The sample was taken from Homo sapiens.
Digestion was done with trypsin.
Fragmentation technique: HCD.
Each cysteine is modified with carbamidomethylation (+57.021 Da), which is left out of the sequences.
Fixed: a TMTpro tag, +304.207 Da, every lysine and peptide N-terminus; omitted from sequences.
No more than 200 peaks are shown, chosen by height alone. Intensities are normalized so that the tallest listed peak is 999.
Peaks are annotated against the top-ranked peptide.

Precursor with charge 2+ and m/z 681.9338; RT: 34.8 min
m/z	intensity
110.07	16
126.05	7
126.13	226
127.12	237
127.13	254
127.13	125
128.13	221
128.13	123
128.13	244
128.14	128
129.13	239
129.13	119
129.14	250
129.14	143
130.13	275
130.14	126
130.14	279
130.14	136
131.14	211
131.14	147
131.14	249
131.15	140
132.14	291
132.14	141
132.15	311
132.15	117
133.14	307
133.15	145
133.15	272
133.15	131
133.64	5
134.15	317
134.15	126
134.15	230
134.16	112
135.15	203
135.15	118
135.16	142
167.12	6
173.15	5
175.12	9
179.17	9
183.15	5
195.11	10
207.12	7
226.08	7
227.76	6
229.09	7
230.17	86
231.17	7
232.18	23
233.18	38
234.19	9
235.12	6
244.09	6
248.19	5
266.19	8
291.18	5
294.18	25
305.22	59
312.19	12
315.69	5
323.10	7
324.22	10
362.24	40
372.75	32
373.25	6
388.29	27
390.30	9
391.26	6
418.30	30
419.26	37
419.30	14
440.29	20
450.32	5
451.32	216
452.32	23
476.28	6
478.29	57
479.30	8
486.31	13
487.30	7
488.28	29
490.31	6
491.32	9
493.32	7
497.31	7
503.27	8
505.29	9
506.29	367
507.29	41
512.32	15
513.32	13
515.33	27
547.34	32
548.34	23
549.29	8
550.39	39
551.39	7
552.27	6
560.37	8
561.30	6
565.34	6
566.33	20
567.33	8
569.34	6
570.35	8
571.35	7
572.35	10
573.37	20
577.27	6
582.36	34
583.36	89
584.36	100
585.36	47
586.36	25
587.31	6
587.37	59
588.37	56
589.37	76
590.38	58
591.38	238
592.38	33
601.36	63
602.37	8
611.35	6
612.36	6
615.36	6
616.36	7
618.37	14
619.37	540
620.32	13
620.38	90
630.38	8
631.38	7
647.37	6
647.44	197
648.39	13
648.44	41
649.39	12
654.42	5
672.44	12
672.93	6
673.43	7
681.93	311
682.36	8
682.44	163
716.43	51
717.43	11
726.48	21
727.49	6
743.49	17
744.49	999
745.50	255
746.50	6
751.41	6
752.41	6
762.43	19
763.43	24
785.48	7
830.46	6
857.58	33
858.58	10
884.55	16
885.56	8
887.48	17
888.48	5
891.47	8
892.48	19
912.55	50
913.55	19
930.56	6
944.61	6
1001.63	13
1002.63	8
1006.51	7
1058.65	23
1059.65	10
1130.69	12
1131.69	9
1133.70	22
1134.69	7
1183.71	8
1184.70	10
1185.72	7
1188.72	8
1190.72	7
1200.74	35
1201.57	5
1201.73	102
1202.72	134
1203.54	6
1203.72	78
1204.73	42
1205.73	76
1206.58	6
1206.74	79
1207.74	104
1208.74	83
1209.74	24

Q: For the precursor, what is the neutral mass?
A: 1361.853 Da, obtained as 2 × (m/z − 1.00728).

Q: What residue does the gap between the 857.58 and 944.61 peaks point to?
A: The interval measures 87.03 and matches serine (S), residue mass 87.03.

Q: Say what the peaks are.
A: reporter at 126.13, reporter at 127.12, reporter at 127.13, reporter at 127.13, reporter at 128.13, reporter at 128.13, reporter at 128.13, reporter at 128.14, reporter at 129.13, reporter at 129.13, reporter at 129.14, reporter at 129.14, reporter at 130.13, reporter at 130.14, reporter at 130.14, reporter at 130.14, reporter at 131.14, reporter at 131.14, reporter at 131.14, reporter at 131.15, reporter at 132.14, reporter at 132.14, reporter at 132.15, reporter at 132.15, reporter at 133.14, reporter at 133.15, reporter at 133.15, reporter at 133.15, reporter at 134.15, reporter at 134.15, reporter at 134.15, reporter at 134.16, reporter at 135.15, reporter at 135.15, reporter at 135.16, int. PP-CO at 167.12, int. PP at 195.11, int. PPV at 294.18, intact tag at 305.22, b1+ at 362.24, y4++ at 372.75, y4++ iso1 at 373.25, a2+ at 391.26, b2+ at 419.26, y1+ at 451.32, y1+ iso1 at 452.32, a3+ at 478.29, a3+ iso1 at 479.30, b3-H2O+ at 488.28, b3+ at 506.29, b3+ iso1 at 507.29, y2+ at 550.39, y2+ iso1 at 551.39, a4+ at 591.38, a4+ iso1 at 592.38, b4-H2O+ at 601.36, b4-H2O+ iso1 at 602.37, b4+ at 619.37, b4+ iso1 at 620.38, y3+ at 647.44, y3+ iso1 at 648.44, p-H2O++ at 672.93, p-H2O++ iso1 at 673.43, p++ at 681.93, p++ iso1 at 682.44, b5+ at 716.43, b5+ iso1 at 717.43, y4-H2O+ at 726.48, y4-H2O+ iso1 at 727.49, y4+ at 744.49, y4+ iso1 at 745.50, y4+ iso2 at 746.50, y5+ at 857.58, y5+ iso1 at 858.58, a7+ at 884.55, a7+ iso1 at 885.56, b7+ at 912.55, b7+ iso1 at 913.55, y6+ at 944.61, y7+ at 1001.63, y7+ iso1 at 1002.63

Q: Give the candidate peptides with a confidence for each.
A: GGSLPPVK
Probability: 99%

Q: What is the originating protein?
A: Metastasis-associated protein MTA1 (MTA1, Q13330), residues 637 to 644.